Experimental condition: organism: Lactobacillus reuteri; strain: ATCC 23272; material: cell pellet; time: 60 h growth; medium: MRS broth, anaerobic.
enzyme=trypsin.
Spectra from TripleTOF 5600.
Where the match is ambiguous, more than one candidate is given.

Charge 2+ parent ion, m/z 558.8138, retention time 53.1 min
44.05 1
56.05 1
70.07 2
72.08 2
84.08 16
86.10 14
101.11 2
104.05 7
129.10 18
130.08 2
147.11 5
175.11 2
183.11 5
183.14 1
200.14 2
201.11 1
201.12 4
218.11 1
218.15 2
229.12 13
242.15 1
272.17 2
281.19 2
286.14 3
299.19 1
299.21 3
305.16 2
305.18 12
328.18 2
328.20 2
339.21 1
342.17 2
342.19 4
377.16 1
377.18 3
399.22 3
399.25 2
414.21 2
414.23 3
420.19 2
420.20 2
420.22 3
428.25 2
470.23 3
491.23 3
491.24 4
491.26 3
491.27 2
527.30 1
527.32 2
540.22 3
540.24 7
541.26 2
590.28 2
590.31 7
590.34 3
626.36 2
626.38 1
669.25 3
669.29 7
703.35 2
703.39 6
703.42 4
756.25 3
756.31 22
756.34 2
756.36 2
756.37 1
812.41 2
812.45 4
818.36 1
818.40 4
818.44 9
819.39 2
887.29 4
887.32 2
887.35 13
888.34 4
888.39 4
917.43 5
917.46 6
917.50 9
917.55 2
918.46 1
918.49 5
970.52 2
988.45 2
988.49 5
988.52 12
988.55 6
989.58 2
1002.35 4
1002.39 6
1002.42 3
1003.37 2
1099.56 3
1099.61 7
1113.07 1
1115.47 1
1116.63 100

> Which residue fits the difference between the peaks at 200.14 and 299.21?
With a residue mass of 99.07, valine (V) matches the gap of 99.07.

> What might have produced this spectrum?
KAVDLVADSAK
Reliability: firm

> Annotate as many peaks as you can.
  147.11 y1
  218.15 y2
  305.18 y3
  420.20 y4
  491.24 y5
  590.31 y6
  703.39 y7
  818.44 y8
  917.50 y9
  988.52 y10
  200.14 b2
  299.21 b3
  414.23 b4
  527.32 b5
  626.38 b6
  812.45 b8
  970.52 b10
  129.10 y1-H2O
  130.08 y1-NH3
  201.12 y2-NH3
  183.11 b2-NH3
  281.19 b3-H2O
  101.11 a1
  1116.63 precursor
  286.14 AVD internal
  328.18 VDL internal
  399.22 AVDL internal
  72.08 V immonium
  84.08 K-NH3 immonium
  86.10 L/I immonium
Likely interfering peptide: LDMSEYSDR (2+), giving b2 229.12, y3 377.18, y4 540.24, y5 669.29, y6 756.31, y7 887.35, y8 1002.39